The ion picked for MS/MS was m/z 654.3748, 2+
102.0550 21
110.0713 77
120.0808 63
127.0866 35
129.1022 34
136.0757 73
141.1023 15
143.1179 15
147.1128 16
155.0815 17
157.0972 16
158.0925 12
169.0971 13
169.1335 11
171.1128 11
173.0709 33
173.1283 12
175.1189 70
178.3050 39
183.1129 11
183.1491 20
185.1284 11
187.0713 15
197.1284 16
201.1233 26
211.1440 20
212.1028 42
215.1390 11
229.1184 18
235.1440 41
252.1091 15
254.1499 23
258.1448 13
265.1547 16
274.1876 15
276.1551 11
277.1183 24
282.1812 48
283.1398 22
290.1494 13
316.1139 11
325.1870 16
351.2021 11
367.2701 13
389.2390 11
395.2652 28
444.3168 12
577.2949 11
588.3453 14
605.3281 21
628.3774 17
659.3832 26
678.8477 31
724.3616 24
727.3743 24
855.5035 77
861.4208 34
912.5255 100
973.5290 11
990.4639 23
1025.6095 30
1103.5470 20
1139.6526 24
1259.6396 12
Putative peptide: APNLGPVAASALAR (high, 99%)
Molecular formula: C57H98N18O17; Error: -0.5 ppm; Explained intensity: 27%; Bond coverage: 7 of 13; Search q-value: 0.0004; Order taken from the database: A1-P2, P6-V7, A9-A13
Peak labels: 141.1023 [a2], 158.0925 [y1-NH3], 169.0971 [b2], 175.1189 [y1], 254.1499 [int(GPV)], 283.1398 [b3], 325.1870 [int(PNL)], 588.3453 [y6], 659.3832 [y7], 855.5035 [y9], 912.5255 [y10], 1025.6095 [y11], 1139.6526 [y12]

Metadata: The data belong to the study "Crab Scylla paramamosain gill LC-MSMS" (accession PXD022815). The sample was prepared from Scylla paramamosain. Digestion enzyme: trypsin. The instrument was Orbitrap Fusion Lumos, and the fragmentation method was HCD.